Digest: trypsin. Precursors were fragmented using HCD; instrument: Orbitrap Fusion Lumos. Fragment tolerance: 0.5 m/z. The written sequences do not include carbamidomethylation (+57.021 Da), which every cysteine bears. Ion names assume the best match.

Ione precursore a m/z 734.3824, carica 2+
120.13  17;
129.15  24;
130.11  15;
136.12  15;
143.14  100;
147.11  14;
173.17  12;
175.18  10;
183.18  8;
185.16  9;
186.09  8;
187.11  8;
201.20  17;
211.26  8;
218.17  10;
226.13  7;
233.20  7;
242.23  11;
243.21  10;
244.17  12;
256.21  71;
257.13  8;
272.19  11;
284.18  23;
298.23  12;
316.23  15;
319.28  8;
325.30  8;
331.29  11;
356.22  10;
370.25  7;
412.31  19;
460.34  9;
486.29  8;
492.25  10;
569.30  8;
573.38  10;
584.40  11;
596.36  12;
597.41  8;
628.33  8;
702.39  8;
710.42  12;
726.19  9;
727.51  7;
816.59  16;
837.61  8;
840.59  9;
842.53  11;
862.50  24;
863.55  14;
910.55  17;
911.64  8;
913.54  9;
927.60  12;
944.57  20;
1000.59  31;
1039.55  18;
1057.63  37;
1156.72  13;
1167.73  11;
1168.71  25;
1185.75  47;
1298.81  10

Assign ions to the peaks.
{"y1+ +K": 147.11, "y2+ +A": 218.17, "y3+ +T": 319.28, "y6+ +YEV": 710.42, "y7++ +L": 412.31, "y8+ +S": 910.55, "y9+ +E": 1039.55, "b2+ +IS": 201.20, "b3+ +D": 316.23, "y1-H2O+": 129.15, "b2-H2O+": 183.18, "b3-H2O+": 298.23, "a2+": 173.17, "Imm-Y": 136.12, "y8+ M+1": 911.64}

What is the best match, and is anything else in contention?
ISDLESLYEVTAK
ID confidence: almost certain